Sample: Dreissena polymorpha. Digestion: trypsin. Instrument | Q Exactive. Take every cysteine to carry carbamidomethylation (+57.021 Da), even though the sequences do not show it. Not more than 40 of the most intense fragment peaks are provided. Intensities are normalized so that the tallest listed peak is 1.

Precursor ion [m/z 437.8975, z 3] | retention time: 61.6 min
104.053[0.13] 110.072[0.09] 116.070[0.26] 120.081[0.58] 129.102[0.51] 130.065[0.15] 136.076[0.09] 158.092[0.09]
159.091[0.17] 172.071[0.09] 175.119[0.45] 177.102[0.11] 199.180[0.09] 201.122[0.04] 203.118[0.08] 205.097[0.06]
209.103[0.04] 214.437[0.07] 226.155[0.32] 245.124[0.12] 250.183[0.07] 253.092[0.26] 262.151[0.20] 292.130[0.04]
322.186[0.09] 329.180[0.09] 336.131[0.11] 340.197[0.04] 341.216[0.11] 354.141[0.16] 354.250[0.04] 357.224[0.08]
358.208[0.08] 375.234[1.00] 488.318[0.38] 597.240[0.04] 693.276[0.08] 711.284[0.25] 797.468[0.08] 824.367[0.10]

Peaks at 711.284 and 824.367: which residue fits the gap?
Observed difference: 113.083. Matching residue: leucine or isoleucine (L/I). Residue mass: 113.084.

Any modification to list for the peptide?
No, nothing to report.

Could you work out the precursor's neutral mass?
In daltons, 1310.671, from (m/z − 1.00728) × 3.

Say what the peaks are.
m/z 175.119: y1
m/z 262.151: y2
m/z 375.234: y3
m/z 488.318: y4
m/z 253.092: b2
m/z 354.141: b3
m/z 597.240: b5
m/z 711.284: b6
m/z 824.367: b7
m/z 158.092: y1-NH3
m/z 245.124: y2-NH3
m/z 357.224: y3-H2O
m/z 358.208: y3-NH3
m/z 336.131: b3-H2O
m/z 693.276: b6-H2O
m/z 172.071: internal GN
m/z 201.122: internal LS
m/z 341.216: internal NLI
m/z 110.072: Imm-H
m/z 159.091: Imm-W

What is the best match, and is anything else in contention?
DHTWGNLILSR, very high

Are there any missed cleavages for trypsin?
Count: 0.

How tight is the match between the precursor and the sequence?
Theory gives m/z 437.8983; the error is then -1.9 ppm.

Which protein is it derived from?
PGAP2-interacting protein (DPMN_115291, A0A9D4KMJ5), residues 90 to 100 (not unique: other genes encoding it, 1).

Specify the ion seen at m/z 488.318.
The ion y4 accounts for m/z 488.318: the last 4 residues (ILSR), charge 1+.